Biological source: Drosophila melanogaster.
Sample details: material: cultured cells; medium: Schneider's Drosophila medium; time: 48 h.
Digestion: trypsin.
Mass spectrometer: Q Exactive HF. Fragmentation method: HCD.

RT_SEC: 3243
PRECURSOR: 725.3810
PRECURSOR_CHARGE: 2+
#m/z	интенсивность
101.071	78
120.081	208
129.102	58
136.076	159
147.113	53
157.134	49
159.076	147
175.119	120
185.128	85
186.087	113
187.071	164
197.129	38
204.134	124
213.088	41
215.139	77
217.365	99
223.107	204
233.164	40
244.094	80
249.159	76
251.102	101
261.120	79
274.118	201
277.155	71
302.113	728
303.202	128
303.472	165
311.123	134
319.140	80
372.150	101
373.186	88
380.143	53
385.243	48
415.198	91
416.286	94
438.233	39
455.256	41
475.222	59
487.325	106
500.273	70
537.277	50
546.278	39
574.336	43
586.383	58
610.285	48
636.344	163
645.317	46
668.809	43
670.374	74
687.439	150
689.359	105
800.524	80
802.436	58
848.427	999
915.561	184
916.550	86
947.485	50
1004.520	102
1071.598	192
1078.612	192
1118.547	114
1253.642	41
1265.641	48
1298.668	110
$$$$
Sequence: DAGQYDITVAIVGK
Estimated probability: 99%
Not ruled out: nothing close
Error: -2.5 ppm | Explained intensity: 23% | Cleavages seen: 10 of 13 | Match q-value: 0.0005 | Protein's organism: Drosophila melanogaster | Residues whose order the peaks leave open: D1-A2, Y5-D6, T8-V9
Fragment ions: 1078.612: y10, 187.071: b2, 136.076: Y immonium, 687.439: y7, 159.076: a2, 303.202: y3, 204.134: y2, 487.325: y5, 372.150: b4, 416.286: y4, 800.524: y8, 244.094: b3, 101.071: Q immonium, 129.102: y1-H2O, 147.113: y1, 385.243: int ITVA